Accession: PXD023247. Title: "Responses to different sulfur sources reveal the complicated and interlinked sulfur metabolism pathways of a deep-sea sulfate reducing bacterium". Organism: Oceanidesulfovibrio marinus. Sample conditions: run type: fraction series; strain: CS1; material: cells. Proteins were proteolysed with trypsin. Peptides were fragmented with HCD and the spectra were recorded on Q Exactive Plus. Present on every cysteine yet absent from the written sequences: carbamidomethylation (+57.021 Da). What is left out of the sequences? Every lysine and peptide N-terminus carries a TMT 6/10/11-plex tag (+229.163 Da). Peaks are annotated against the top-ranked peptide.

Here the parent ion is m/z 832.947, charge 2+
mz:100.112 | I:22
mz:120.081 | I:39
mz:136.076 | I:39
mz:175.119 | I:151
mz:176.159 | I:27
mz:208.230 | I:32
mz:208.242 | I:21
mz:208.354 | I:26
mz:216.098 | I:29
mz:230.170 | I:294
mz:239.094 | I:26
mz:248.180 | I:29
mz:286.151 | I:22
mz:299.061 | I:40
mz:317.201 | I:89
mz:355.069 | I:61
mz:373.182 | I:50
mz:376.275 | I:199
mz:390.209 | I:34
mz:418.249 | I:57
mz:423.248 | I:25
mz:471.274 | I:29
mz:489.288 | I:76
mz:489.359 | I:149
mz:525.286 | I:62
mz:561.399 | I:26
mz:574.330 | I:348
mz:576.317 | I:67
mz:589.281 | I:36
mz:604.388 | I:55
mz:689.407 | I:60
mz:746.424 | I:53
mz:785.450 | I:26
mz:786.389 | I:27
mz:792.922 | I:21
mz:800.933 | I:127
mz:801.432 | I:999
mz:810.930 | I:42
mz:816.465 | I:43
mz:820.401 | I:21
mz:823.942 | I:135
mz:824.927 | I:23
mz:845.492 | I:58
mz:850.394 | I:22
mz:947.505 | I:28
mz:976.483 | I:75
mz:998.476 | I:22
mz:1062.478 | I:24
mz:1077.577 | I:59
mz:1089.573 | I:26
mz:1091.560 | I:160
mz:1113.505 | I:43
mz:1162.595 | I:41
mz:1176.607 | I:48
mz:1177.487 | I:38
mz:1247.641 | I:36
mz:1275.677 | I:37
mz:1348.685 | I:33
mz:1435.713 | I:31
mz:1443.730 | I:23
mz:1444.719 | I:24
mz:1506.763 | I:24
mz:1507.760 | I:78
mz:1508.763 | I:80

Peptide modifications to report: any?
None to report.

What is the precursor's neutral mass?
(m/z − 1.00728) × 2 = 1663.879 Da.

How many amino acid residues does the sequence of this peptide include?
Number of residues: 14.

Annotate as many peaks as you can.
175.119: y1 | 390.209: y3 | 574.330: y5 | 820.401: y7 | 976.483: y9 | 1089.573: y10 | 1176.607: y11 | 1247.641: y12 | 1348.685: y13 | 317.201: b1 | 418.249: b2 | 489.288: b3 | 576.317: b4 | 689.407: b5 | 746.424: b6 | 845.492: b7 | 1091.560: b9 | 1162.595: b10 | 1275.677: b11 | 286.151: y2-NH3 | 373.182: y3-NH3 | 471.274: b3-H2O | 823.942: prec-H2O 2+ | 230.170: whole tag

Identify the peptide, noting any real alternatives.
STASLGVMDAISQR
Match confidence: high, 99%
Alternatives: none

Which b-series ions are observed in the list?
b1, b2, b3, b4, b5, b6, b7, b9, b10 and b11.

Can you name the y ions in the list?
y1, y3, y5, y7, y9, y10, y11, y12 and y13.

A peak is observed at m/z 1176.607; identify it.
At m/z 1176.607 the ion is y11, which denotes the last 11 residues (SLGVMDAISQR), charge 1+.